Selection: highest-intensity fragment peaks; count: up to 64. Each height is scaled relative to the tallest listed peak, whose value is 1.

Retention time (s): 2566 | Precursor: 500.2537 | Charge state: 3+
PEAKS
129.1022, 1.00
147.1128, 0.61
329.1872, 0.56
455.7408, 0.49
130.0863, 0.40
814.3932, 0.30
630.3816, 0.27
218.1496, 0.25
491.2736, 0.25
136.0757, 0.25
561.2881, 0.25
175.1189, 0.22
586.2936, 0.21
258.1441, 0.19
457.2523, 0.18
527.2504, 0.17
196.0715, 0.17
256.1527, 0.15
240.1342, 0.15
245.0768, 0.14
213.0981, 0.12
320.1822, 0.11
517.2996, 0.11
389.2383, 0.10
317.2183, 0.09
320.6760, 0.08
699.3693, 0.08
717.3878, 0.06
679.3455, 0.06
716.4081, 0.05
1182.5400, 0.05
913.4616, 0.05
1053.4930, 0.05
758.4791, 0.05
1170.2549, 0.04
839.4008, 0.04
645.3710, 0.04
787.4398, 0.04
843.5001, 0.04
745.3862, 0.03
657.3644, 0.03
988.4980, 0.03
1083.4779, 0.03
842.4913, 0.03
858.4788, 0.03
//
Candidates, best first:
#1 RKGDEVD[Dehydrated]GVDEVAK 0.85
Mods: dehydration on D7 | Calculated monoisotopic mass: 1497.7423 Da | Precursor mass error: -2.0 ppm | Share of listed intensity explained: 49% | Bonds covered: 9 of 13 | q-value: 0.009 | Organism: Homo sapiens | Observed mass: 1497.739 Da
Assigned peaks: y1-H2O 129.10; y1-NH3 130.09; y1 147.11; y2 218.15; y3 317.22; b4 457.25; b10²⁺ 527.25; y5 561.29; b5 586.29; y7-H2O 699.37; y8 814.39; b8 839.40; y9 913.46; b10 1053.49; b11 1182.54

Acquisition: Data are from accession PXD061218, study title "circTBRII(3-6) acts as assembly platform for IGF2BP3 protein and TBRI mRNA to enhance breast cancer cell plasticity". The biological material was derived from Homo sapiens. Recorded for this sample: strain: MDA-MB-231; material: cell lysate; extract: RNA pull-down with biotinylated antisense probe, on-bead tryptic digest. Protease: trypsin. Mass spectrometer Orbitrap Exploris 480, fragmentation HCD.